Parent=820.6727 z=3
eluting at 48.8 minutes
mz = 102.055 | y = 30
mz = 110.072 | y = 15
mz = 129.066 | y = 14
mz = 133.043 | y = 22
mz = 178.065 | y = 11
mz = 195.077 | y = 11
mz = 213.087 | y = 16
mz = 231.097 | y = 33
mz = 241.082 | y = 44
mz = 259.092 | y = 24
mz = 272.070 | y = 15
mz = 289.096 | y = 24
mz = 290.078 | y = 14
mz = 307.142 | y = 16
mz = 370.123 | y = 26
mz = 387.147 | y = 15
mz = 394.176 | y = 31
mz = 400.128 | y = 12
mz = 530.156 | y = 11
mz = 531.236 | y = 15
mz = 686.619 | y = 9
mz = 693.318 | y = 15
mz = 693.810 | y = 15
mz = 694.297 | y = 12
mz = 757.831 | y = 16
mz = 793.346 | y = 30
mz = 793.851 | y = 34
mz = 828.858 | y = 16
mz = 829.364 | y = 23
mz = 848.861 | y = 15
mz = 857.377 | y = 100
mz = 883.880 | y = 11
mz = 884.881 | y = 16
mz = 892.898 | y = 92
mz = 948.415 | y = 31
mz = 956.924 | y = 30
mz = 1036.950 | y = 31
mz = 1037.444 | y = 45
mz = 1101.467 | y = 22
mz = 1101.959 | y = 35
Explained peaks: 307.142 -> y2, 394.176 -> y3, 531.236 -> y4, 694.297 -> y5, 693.318 -> y10^2+, 757.831 -> y11^2+, 793.346 -> y12^2+, 828.858 -> y13^2+, 857.377 -> y14^2+, 892.898 -> y15^2+, 956.924 -> y16^2+, 1036.950 -> y17^2+, 1101.467 -> y18^2+, 259.092 -> b2, 848.861 -> y14-NH3^2+, 883.880 -> y15-H2O^2+, 948.415 -> y16-NH3^2+, 241.082 -> b2-H2O, 370.123 -> b3-H2O, 530.156 -> b4-H2O, 102.055 -> a1, 231.097 -> a2, 129.066 -> int AG, 289.096 -> int C[Carbamidomethyl]Q, 110.072 -> imm H, 133.043 -> imm C(cam), 793.851 -> y12^2+ isotope, 829.364 -> y13^2+ isotope, 1037.444 -> y17^2+ isotope, 1101.959 -> y18^2+ isotope
Match: EEEC[Carbamidomethyl]QAGAAEMREQFYHSC[Carbamidomethyl]K [confident]
Modified residues: carbamidomethylation on C4 and carbamidomethylation on C19
Intensity explained: 87%
Protein match: CDK5 regulatory subunit-associated protein 3 (CDK5RAP3, Q96JB5)
Taxon: Homo sapiens
Observed mass: 2458.996 Da
Residues the ladder does not order: M11-F15, C19-K20

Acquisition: Material from Homo sapiens was analysed. Conditions of this sample: method: Q Exactive, LC-MS/MS. Cleaved with trypsin. Fragmentation = HCD.